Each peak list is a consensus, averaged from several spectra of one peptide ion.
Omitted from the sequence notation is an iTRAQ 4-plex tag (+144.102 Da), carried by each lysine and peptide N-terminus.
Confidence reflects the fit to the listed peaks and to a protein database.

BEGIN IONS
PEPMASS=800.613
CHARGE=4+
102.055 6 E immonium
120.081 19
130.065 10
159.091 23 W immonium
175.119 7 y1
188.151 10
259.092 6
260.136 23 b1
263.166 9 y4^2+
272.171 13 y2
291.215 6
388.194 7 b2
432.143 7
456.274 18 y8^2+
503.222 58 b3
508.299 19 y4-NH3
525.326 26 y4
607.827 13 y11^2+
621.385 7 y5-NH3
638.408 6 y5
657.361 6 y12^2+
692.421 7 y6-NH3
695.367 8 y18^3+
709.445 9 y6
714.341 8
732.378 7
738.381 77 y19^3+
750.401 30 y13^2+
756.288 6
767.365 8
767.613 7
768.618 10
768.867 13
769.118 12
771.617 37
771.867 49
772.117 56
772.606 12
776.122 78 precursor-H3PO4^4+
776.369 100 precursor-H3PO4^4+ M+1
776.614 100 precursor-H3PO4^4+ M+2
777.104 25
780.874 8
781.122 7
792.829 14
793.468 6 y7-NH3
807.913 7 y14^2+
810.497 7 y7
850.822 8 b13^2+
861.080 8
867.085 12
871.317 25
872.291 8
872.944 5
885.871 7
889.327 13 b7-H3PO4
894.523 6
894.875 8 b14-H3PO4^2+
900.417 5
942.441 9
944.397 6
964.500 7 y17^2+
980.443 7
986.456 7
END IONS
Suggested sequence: DQDS[+79.9663]SDDERALEDWVSSETTALPRPR
P(correct): 65%
Also possible: DQDSS[+79.9663]DDERALEDWVSSETTALPRPR (35%)
Taxon: Mus musculus

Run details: The material is from Mus musculus. The data were collected using HCD fragmentation.